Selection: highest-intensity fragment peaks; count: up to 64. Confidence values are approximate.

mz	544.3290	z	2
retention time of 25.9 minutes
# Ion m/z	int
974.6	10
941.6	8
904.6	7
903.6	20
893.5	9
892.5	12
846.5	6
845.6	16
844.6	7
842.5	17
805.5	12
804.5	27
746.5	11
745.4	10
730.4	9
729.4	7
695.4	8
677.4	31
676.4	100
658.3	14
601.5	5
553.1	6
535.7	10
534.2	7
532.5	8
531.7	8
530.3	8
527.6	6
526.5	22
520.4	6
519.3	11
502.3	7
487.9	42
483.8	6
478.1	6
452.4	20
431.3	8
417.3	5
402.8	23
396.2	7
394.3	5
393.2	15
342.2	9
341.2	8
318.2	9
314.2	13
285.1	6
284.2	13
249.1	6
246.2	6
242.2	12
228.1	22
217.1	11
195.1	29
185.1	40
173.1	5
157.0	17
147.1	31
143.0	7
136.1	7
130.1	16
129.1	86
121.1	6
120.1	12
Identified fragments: 147.1 = y1, 246.2 = y2, 393.2 = y3, 676.4 = y6, 804.5 = y7, 402.8 = y7++, 903.6 = y8, 452.4 = y8++, 974.6 = y9, 487.9 = y9++, 185.1 = b2, 284.2 = b3, 695.4 = b7, 842.5 = b8, 941.6 = b9, 129.1 = y1-H2O, 228.1 = y2-H2O, 658.3 = y6-H2O, 120.1 = imm. F, 677.4 = y6 13C, 805.5 = y7 13C, 904.6 = y8 13C
Likeliest peptide: IAVKPADFVK (confidence 99%)
Elemental formula: C52H86N12O13; Calculated monoisotopic mass: 1086.6437 Da; Error: -0.3 ppm; Intensity explained: 59%; Bond coverage: 7 of 9; Protein: cellulase (Ccel_0428, B8I5Z4); Taxon: Ruminiclostridium cellulolyticum; Cleavage: one end was not made by the enzyme; Residues whose order the peaks leave open: P5-D7

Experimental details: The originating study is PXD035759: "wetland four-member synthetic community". Recorded for this sample: organism: Ruminiclostridium cellulolyticum + Desulfovibrio vulgaris + Methanospirillum hungatei + Methanosaeta concilii; strain: H10 + Hildenborough + JF-1 + GP6; material: cells (quad-culture cell pellet); medium: modified VM medium with 10 g/L cellulose. Protease: trypsin. The fragmentation method was HCD, and the measurements were made on LTQ Orbitrap Elite. Fragments were measured at unit resolution, so match them within 0.5 m/z.